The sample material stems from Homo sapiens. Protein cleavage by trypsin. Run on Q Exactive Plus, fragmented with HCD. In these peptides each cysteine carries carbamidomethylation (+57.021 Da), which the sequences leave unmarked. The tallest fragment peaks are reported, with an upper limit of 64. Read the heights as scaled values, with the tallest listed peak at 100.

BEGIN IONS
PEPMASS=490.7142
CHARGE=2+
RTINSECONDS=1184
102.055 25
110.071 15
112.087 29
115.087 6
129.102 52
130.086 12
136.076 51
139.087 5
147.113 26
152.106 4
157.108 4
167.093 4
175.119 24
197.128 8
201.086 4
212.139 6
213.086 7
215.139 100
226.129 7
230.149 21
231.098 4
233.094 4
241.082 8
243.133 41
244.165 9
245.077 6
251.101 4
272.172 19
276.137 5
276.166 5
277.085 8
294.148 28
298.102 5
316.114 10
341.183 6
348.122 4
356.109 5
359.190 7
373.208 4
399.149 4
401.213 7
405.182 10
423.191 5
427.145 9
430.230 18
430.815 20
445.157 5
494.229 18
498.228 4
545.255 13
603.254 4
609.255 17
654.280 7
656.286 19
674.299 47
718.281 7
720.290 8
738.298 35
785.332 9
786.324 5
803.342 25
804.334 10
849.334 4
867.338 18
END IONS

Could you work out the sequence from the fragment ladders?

The neutral mass is 979.414 Da for the 2+ precursor at m/z 490.7142.

The y ions, taken from the C-terminus, build up from water plus a proton (19.018):
y1 147.113: +128.095 = K
y2 294.148: +147.035 = M(+15.99)
y3 423.191: +129.043 = E
y4 494.229: +71.038 = A
y5 609.255: +115.026 = D
y6 738.298: +129.043 = E
y7 867.338: +129.040 = E
Difference between MH+ and the last y ion: 113.08 = L/I

The matched sequence, LEEDAEM(ox)K, has a theoretical mass of 979.417 Da. The steps do not tell L from I, so the letters chosen there are not shown by the ladders.

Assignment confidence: high, 99%
Peak identities:
102.055	imm(E)
129.102	y1-H2O+
130.086	y1-NH3+
147.113	y1+
215.139	a2+
230.149	y2-CH4SO+
243.133	b2+
276.137	y2-H2O+
294.148	y2+
298.102	internal-EDA-H2O
316.114	internal-EDA
348.122	internal-AEM(ox)
359.190	y3-CH4SO+
405.182	y3-H2O+
423.191	y3+
430.230	y4-CH4SO+
445.157	internal-EEDA
494.229	y4+
545.255	y5-CH4SO+
609.255	y5+
674.299	y6-CH4SO+
720.290	y6-H2O+
738.298	y6+
803.342	y7-CH4SO+
849.334	y7-H2O+
867.338	y7+